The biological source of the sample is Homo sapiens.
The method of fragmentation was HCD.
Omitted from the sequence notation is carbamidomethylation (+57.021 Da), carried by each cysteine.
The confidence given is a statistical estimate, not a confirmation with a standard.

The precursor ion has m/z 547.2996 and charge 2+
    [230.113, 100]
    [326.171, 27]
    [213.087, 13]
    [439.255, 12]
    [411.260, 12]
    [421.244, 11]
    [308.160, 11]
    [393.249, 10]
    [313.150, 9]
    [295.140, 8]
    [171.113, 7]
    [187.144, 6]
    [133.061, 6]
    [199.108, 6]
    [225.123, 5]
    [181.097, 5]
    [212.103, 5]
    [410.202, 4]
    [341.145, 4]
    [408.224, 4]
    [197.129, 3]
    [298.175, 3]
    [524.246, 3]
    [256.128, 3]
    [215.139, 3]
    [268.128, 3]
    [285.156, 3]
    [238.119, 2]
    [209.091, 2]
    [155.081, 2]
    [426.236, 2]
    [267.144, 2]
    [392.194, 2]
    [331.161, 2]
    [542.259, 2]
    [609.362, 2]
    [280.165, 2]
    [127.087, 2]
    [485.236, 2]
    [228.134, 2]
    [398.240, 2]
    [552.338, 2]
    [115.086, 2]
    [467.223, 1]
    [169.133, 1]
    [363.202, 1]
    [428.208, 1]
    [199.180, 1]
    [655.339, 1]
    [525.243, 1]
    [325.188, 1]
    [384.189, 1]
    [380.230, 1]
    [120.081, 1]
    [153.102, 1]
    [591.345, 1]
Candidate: (pyro)-QLTLLGGPTPN
Confidence: 0.99
Modifications: cyclisation to pyroglutamate on the N-terminus
Calculated monoisotopic mass: 1092.5815 Da
Error: +2.9 ppm
Protein match: Collagen alpha-3(VI) chain (COL6A3, P12111)
Protein positions: 1097-1107
Organism: Homo sapiens
Order not shown by the fragments: Q1-L2, G7-P8
Fragment ions: 133.061 y1, 230.113 y2, 331.161 y3, 485.236 y5, 542.259 y6, 655.339 y7, 225.123 b2, 326.171 b3, 439.255 b4, 552.338 b5, 609.362 b6, 212.103 y2-H2O, 213.087 y2-NH3, 313.150 y3-H2O, 410.202 y4-H2O, 467.223 y5-H2O, 524.246 y6-H2O, 308.160 b3-H2O, 421.244 b4-H2O, 591.345 b6-H2O, 197.129 a2, 298.175 a3, 411.260 a4, 127.087 internal-GP-CO, 155.081 internal-GP, 171.113 internal-LG, 181.097 internal-PT-H2O, 187.144 internal-LT-CO, 199.108 internal-PT, 215.139 internal-LT, 228.134 internal-LGG, 238.119 internal-GPT-H2O, 256.128 internal-GPT, 325.188 internal-LGGP